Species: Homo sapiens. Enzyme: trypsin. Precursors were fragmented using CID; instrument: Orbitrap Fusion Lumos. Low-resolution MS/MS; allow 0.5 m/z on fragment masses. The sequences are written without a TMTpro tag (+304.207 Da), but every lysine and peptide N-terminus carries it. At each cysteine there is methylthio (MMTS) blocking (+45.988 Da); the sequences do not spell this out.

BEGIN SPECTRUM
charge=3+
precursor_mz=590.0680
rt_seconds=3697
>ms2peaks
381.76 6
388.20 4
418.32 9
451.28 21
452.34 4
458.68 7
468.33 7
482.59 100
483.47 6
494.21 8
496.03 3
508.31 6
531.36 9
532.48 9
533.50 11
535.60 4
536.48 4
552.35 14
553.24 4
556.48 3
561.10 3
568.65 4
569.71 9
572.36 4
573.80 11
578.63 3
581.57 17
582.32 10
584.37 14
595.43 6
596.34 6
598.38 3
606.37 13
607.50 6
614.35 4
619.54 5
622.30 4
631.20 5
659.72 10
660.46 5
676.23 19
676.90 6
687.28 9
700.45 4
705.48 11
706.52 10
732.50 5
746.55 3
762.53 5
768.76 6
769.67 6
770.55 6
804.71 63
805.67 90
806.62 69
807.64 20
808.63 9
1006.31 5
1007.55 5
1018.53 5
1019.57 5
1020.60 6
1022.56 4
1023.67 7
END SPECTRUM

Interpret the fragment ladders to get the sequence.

A precursor at m/z 590.0680 with charge 3+ means a neutral mass of 1767.182 Da.

y series, read from the C-terminus, starting from water plus a proton (19.018):
y1 451.28: +432.26 = K(+304.21)
y2 508.31: +57.03 = G
y3 595.43: +87.12 = S
y5 805.67: +210.24 = a mass that would fit L/I + P
Taking the last y ion from MH+ leaves 962.52 = residues not identified by this step

b series, reading in from the N-terminus, initial value a proton (1.007):
b1 418.32: +417.31 = L/I with the terminal +304.21
b2 531.36: +113.04 = L/I

Across the two ladders, b 531.36 to the complement of y 805.67: 432.17 = K(+304.21)

These steps get as far as LLK[210.24 Da]SGK, leaving the gaps open. Leu and Ile weigh the same, so both are written L.

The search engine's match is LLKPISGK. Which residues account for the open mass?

PI weighs 210.137, for the gap of 210.24.
Peptide mass: 1767.180 Da (calculated).

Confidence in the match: 0.98
Matched peaks: 451.28 (y1); 508.31 (y2); 595.43 (y3); 805.67 (y5); 619.54 (y6 2+); 676.23 (y7 2+); 418.32 (b1); 531.36 (b2); 482.59 (b3 2+); 659.72 (b7 2+); 584.37 (p-H2O 3+); 452.34 (y1 M+1)